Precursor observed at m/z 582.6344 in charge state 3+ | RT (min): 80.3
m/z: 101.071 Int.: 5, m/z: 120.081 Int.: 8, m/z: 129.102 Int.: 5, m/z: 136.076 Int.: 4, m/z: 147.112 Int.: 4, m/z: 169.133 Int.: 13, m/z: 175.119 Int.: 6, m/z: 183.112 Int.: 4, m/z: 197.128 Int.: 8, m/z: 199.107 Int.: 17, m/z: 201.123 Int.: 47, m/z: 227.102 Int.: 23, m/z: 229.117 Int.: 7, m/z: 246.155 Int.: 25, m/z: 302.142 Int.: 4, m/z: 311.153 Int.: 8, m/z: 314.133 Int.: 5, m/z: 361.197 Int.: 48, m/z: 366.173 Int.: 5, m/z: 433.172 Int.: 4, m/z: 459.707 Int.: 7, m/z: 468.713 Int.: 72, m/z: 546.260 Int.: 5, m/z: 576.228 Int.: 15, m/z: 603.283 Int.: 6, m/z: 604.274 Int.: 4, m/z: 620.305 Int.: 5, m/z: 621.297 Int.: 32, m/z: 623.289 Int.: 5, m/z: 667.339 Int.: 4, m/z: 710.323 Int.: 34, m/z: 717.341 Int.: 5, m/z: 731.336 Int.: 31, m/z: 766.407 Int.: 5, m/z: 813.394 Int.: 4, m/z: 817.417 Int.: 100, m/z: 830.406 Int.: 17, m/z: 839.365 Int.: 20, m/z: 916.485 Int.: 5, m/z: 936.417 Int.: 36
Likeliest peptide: LM[Oxidation]GDLGQVVPVPYDAR [firm]
Mass error: -0.2 ppm | Intensity explained: 41% | Cleavages seen: 9 of 15 | Source protein: NAD-dependent epimerase/dehydratase domain-containing protein (AXG93_392s1180, A0A176WRN6) | Residues: 103-118 | Organism: Marchantia polymorpha | Precursor neutral mass: 1744.881 Da | Residues the ladder does not order: L1-D4, P10-V11, P12-D14
Peak assignments: [(175.12, "y1+"), (246.16, "y2+"), (621.30, "y5+"), (311.15, "y5++"), (817.42, "y7+"), (916.49, "y8+"), (433.17, "b4+"), (546.26, "b5+"), (603.28, "b6+"), (731.34, "b7+"), (830.41, "b8+"), (604.27, "y5-NH3+"), (197.13, "b2-CH4SO+"), (667.34, "b7-CH4SO+"), (766.41, "b8-CH4SO+"), (101.07, "immonium Q"), (136.08, "immonium Y")]

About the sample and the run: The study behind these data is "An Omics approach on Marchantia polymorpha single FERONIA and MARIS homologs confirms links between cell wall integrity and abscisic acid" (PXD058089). The sample was sourced from Marchantia polymorpha. Sample conditions: run type: fraction series; material: thallus with rhizoids; pooled conditions: Tak-1, Tak-2, Mpfer-1, Mpmri-1; extract: strong cation exchange fractionation; fraction: SCX fraction 5. The digesting enzyme was trypsin. The instrument was Q Exactive Plus, and the fragmentation method was HCD.